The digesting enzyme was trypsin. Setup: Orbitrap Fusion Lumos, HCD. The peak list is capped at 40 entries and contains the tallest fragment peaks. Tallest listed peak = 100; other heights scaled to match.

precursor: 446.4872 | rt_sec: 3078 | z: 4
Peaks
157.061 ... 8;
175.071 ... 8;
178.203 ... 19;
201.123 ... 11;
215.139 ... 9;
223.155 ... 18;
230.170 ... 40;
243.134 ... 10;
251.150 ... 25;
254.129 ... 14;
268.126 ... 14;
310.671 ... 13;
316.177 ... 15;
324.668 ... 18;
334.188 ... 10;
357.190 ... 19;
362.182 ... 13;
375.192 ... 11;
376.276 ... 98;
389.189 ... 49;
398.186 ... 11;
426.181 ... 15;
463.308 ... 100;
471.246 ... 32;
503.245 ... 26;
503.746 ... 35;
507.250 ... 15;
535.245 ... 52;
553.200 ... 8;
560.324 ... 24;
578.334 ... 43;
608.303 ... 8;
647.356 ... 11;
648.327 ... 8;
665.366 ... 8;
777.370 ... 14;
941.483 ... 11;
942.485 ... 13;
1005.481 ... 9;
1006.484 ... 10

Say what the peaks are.
y1 +K(+229.16) 376.276
y2 +S 463.308
y3 +D 578.334
y4 +S 665.366
b2 +HL 251.150
b3 +M(+15.99) 398.186
b4 +H 535.245
b4++ 268.126
b5 +L 648.327
b5++ 324.668
b6 +E 777.370
b6++ 389.189
b8 +LD 1005.481
b8++ 503.245
y3-H2O 560.324
y4-H2O 647.356
b3-CH4SO 334.188
b4-CH4SO 471.246
b8-CH4SO 941.483
a2 223.155
a4 507.250
internal IS 201.123
internal LE-CO 215.139
internal LE 243.134
whole tag 230.170
b8-CH4SO iso1 942.485
b8 iso1 1006.484

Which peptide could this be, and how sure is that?
HLM(+15.99)HLELDISDSK(+229.16)
ID confidence: 0.98

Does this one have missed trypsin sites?
No missed cleavages.

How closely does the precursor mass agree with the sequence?
The calculated m/z comes out at 446.4869, for an error of +0.7 ppm.

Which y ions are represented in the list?
y1, y2, y3 and y4.

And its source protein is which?
NADPH--cytochrome P450 reductase (Por, P37040), residues 299 to 311.